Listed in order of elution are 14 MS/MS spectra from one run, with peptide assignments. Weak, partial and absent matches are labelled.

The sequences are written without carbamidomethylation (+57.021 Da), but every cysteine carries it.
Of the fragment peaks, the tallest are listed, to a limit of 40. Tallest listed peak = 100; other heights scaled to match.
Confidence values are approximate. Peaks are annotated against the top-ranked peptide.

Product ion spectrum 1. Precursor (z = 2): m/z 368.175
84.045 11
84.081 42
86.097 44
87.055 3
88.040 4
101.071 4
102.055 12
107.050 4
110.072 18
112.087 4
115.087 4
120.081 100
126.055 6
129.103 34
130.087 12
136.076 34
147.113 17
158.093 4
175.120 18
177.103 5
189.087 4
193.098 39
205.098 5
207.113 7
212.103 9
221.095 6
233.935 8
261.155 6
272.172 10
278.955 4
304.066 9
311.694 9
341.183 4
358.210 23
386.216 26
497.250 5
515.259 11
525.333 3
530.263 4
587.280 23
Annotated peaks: y1 +K (147.113); y2 +N (261.155); y3 +P (358.210); y5 +GD (530.263); y6 +G (587.280); b2 +FG (205.098); y1-H2O (129.103); y1-NH3 (130.087); y3-NH3 (341.183); a2 (177.103); immonium K-NH3 (84.081); immonium N (87.055); immonium D (88.040); immonium F (120.081)
Best hit: FGGDPNK as its M+1 isotope
Chance of being right: 0.90

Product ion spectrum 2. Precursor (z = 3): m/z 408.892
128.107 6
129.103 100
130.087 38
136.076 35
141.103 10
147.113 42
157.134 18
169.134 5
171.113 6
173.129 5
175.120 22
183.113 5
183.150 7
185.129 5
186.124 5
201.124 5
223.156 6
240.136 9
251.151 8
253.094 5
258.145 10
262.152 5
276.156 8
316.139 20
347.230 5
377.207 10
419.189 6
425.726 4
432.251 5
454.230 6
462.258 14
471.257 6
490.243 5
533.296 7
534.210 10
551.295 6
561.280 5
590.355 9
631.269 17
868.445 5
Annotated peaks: y1 +K (147.113); y3 +SL (347.230); y4 +D (462.258); y5 +K (590.355); y6++ +Y (377.207); y7 +D (868.445); b4 (471.257); y1-H2O (129.103); y1-NH3 (130.087); y7-H2O++ (425.726); y8-NH3++ (490.243); b4-NH3 (454.230); immonium Y (136.076)
Best hit: KVQDYKDSLK as its M+1 isotope
Chance of being right: 0.99

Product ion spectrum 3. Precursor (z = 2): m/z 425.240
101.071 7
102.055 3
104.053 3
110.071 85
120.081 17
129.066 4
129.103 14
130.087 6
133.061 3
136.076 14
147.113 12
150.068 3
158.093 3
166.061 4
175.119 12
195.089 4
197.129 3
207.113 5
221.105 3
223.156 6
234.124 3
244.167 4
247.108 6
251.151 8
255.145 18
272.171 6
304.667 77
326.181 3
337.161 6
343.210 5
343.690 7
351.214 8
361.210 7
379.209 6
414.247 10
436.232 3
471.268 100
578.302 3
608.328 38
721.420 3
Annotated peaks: y1 +R (175.119); y2 +P (272.171); y3 +A (343.210); y4 +A (414.247); y5 +G (471.268); y6 +H (608.328); y6++ (304.667); y7++ +L (361.210); b2 +GA (129.066); b4 +LH (379.209); b5 +G (436.232); b7 +AA (578.302); y1-NH3 (158.093); y2-NH3 (255.145); y3-NH3 (326.181); a2 (101.071); a4 (351.214); int. HG (195.089); int. LH-CO (223.156); int. LH (251.151); int. HGAA (337.161); immonium H (110.071)
Best hit: GALHGAAPR
Chance of being right: 0.99

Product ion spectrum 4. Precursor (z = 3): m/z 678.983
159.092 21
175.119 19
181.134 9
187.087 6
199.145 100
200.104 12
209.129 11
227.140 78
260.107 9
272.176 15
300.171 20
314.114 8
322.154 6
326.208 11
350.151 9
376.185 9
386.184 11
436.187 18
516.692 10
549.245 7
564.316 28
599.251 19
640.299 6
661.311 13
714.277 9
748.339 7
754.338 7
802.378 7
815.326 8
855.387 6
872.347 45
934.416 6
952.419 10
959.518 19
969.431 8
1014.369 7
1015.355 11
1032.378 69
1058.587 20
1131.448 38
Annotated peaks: y3 +NDK (376.185); y5 +TY (640.299); y6 +N (754.338); y7 +T (855.387); y8 +N (969.431); b8 (952.419); b6-H2O (661.311); b8-H2O (934.416); immonium W (159.092)
Best hit: EANNHISWLNTNTYNDK as its M+1 isotope
Chance of being right: 0.90

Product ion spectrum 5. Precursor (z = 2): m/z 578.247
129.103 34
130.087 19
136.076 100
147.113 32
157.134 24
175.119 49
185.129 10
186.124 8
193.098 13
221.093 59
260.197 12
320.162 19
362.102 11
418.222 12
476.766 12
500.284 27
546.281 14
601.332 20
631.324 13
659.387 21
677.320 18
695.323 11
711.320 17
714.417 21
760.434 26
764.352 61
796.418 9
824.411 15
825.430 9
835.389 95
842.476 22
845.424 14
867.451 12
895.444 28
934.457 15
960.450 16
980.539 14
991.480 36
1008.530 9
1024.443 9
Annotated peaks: y1 +R (175.119); y5 (695.323); y8 +DDV (1024.443); b3 +MDD (362.102); y5-CH4SO (631.324); y5-H2O (677.320); y7-CH4SO (845.424); y8-CH4SO (960.450)
Best hit: MDDVEM(+15.99)MIR
Chance of being right: 0.45
Runners-up: MDDVEMM(+15.99)IR (confidence 0.25); something unlisted (confidence 0.30)
Positional isomers that this scan does not fully resolve.

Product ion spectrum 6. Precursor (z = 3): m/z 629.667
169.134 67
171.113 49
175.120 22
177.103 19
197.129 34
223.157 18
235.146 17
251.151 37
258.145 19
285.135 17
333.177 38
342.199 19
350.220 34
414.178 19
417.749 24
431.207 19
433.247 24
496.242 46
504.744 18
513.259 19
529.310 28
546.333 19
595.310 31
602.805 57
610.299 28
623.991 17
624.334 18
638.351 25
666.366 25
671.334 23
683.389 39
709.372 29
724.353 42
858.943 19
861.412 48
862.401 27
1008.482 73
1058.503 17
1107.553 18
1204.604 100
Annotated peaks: y3 +GEK (333.177); y4 +Y (496.242); y5 +V (595.310); y6 +E (724.353); y7 +H (861.412); y7++ (431.207); y8 +F (1008.482); y8++ (504.744); y9 +V (1107.553); y10 +P (1204.604); y10++ (602.805); y11++ +H (671.334); y14++ +YVL (858.943); b1 +(+42.01)-K (171.113); b3 +YV (433.247); b4 +L (546.333); b5 +H (683.389); b5++ (342.199); y2-H2O (258.145); b5-NH3 (666.366); prec-NH3+++ (623.991); int. PV-CO (169.134); int. PV (197.129); int. LH-CO (223.157); int. LH (251.151); int. FH (285.135); int. VLH (350.220); int. FHE (414.178); int. PVFHE (610.299); int. PVFHEV (709.372)
Best hit: (+42.01)-KYVLHPVFHEVYGEK
Chance of being right: 0.90

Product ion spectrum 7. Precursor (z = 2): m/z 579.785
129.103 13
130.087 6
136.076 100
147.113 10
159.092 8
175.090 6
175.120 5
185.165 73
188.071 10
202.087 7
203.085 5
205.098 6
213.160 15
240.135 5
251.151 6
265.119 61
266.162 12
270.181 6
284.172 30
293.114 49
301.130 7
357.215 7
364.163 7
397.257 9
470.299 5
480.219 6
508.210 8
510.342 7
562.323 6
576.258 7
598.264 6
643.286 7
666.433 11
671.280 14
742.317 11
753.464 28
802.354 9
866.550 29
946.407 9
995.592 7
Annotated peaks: y1 +W (205.098); y4 +HYA (576.258); y6 +PE (802.354); y8 +GS (946.407); b2 +VI (213.160); b3 +G (270.181); b4 +S (357.215); a2 (185.165); int. PEH (364.163); int. PEHYA (598.264); immonium Y (136.076); immonium W (159.092)
Best hit: VIGSPEHYAW
Chance of being right: 0.70
Runners-up: something unlisted (confidence 0.30)

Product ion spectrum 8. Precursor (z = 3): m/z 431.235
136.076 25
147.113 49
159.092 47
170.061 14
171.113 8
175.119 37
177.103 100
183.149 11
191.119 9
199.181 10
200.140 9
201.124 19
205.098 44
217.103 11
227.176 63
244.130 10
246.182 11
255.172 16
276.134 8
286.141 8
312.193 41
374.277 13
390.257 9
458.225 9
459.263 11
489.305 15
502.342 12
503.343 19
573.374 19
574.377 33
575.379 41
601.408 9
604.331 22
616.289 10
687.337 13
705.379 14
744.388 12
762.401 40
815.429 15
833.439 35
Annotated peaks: y1 +K (147.113); y2 +V (246.182); y3 +K (374.277); y4 +D (489.305); y5 +D (604.331); y6 +T (705.379); y7 +G (762.401); y8 +A (833.439); b2 +(+42.01)-VI (255.172); b3 +G (312.193); b4 +F (459.263); y7-H2O (744.388); y8-H2O (815.429); a2 (227.176); int. GFA (276.134); int. DDKV (458.225)
Best hit: (+42.01)-VIGFAGTDDKVK
Chance of being right: 0.90

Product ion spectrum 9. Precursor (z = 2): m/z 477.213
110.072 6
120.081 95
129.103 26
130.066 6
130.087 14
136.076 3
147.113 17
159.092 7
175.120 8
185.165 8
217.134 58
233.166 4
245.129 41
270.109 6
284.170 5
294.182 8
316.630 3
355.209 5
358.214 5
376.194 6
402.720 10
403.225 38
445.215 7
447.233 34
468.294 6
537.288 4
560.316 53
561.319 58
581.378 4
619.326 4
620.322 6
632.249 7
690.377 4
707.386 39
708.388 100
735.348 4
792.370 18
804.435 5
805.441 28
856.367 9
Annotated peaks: y1 +K (147.113); y2 +F (294.182); y4 +GW (537.288); y7 +GDM(+15.99) (856.367); b3 +PGD (270.109); y1-H2O (129.103); y1-NH3 (130.087); y5-CH4SO (620.322); y6-CH4SO (735.348); y7-CH4SO (792.370); prec-CH4SO++ (445.215); immonium F (120.081); immonium W (159.092)
Best hit: PGDM(+15.99)GWFK
Chance of being right: 0.80
Runners-up: something unlisted (confidence 0.20)

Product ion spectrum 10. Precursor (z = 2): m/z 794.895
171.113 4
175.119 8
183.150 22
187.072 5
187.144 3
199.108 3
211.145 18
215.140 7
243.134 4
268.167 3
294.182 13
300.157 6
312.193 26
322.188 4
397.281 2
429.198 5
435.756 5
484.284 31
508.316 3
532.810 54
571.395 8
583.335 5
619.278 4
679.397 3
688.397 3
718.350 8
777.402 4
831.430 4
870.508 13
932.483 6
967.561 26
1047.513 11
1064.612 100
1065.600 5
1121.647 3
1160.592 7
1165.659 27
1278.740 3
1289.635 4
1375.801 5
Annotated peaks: y1 +R (175.119); y6 (619.278); y7 +V (718.350); y8 +I (831.430); y9 +T (932.483); y10 +D (1047.513); y11 +L (1160.592); y12 +E (1289.635); b2 +DA (187.072); b3 +L (300.157); b4 +E (429.198)
Best hit: DALELDTIVNASGDR
Chance of being right: 0.90

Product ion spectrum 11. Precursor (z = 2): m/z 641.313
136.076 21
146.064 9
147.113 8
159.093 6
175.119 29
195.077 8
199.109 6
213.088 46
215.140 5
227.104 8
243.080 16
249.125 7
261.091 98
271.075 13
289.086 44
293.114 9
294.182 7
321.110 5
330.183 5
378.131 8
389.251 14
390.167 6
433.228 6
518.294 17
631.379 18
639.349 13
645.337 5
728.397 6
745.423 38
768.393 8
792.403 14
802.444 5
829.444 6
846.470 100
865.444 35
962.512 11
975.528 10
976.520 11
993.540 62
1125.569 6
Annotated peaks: y1 +R (175.119); y3 +TI (389.251); y4 +E (518.294); y5 +L (631.379); y6 +N (745.423); y7 +T (846.470); y8 +F (993.540); b2 +(+42.01)-DM (289.086); y6-NH3 (728.397); y7-NH3 (829.444); y8-H2O (975.528); y8-NH3 (976.520); b2-H2O (271.075); a2 (261.091); int. TI (215.140); int. FT (249.125)
Best hit: (+42.01)-DMFTNLETIR
Chance of being right: 0.50
Runners-up: something unlisted (confidence 0.50)

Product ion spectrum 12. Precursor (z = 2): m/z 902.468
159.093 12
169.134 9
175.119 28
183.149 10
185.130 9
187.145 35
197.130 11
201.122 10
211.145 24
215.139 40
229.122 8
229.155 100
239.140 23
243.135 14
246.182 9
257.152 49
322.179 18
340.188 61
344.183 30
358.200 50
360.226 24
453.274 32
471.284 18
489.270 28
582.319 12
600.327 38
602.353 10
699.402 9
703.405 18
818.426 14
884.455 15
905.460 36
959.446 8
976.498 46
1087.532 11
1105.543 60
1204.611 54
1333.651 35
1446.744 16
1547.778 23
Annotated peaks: y2 +VK (246.182); y3 +N (360.226); y4 +E (489.270); y5 +I (602.353); y6 +T (703.405); y7 +D (818.426); y8 +S (905.460); y9 +A (976.498); y10 +E (1105.543); y11 +V (1204.611); y12 +E (1333.651); y13 +L (1446.744); y14 +T (1547.778); b2 +(+42.01)-TI (257.152); b3 +T (358.200); b4 +L (471.284); b5 +E (600.327); b6 +V (699.402); y10-H2O (1087.532); b2-H2O (239.140); b3-H2O (340.188); b4-H2O (453.274); b5-H2O (582.319); a2 (229.155); int. IT-CO (187.145); int. IT-H2O (197.130); int. EV-CO (201.122); int. IT (215.139); int. EV (229.122); int. LE (243.135); int. TLE (344.183)
Best hit: (+42.01)-TITLEVEASDTIENVK
Chance of being right: 0.85
Runners-up: something unlisted (confidence 0.15)

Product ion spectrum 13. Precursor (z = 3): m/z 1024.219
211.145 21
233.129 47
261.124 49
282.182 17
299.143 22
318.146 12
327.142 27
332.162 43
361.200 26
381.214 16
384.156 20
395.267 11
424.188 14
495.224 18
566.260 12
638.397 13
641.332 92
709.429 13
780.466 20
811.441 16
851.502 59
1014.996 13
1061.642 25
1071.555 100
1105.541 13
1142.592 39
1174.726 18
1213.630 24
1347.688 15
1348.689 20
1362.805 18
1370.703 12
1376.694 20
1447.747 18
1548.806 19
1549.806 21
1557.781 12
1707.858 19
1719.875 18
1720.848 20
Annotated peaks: y3 +YAK (381.214); y5 +PY (641.332); y7 +GL (811.441); y9 +PY (1071.555); y10 +A (1142.592); y11 +A (1213.630); y12 +Y (1376.694); y15 +PYA (1707.858); b7 (709.429); b8 +A (780.466); b9 +A (851.502); b11 +PL (1061.642); b12 +I (1174.726); b14 +ST (1362.805); int. PL (211.145); int. PY-CO (233.129); int. PY (261.124); int. PAL (282.182); int. PYG (318.146); int. PYA (332.162); int. PALL (395.267); int. PYY (424.188); int. PYAY (495.224); int. PYAYA (566.260)
Best hit: KDPALLAAAPLISTPYAYAAPYGLPYYAK as its M+1 isotope
Chance of being right: 0.99

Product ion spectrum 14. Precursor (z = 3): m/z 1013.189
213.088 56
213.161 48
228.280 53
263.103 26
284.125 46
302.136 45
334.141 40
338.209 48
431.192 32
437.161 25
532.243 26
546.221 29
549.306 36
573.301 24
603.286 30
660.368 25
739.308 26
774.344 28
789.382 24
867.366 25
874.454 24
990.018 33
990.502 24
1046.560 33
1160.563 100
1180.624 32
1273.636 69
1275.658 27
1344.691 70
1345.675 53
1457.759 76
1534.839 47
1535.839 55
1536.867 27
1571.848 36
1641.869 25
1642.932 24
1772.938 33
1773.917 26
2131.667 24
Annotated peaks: y5 (660.368); y7 +VD (874.454); y10 +GND (1160.563); y11 +L (1273.636); y12 +A (1344.691); y13 +L (1457.759); y15 +AI (1641.869); y16 +M (1772.938); b3 +ETA (302.136); b2-H2O (213.088); b3-H2O (284.125); b4-H2O (431.192); b5-H2O (546.221); int. FD (263.103); int. AFD (334.141)
Best hit: ETAFDISVASEIMAILALGNDVDDIKER as its M+2 isotope
Chance of being right: 0.90

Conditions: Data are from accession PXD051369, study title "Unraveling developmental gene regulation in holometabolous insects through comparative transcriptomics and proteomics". Organism of origin: Bombyx mori. Recorded for this sample: material: whole animal; time: pupa, day 3 post-pupation; stage: pupa. Protease used: trypsin. MS instrument: Orbitrap Exploris 480 | fragmentation: HCD.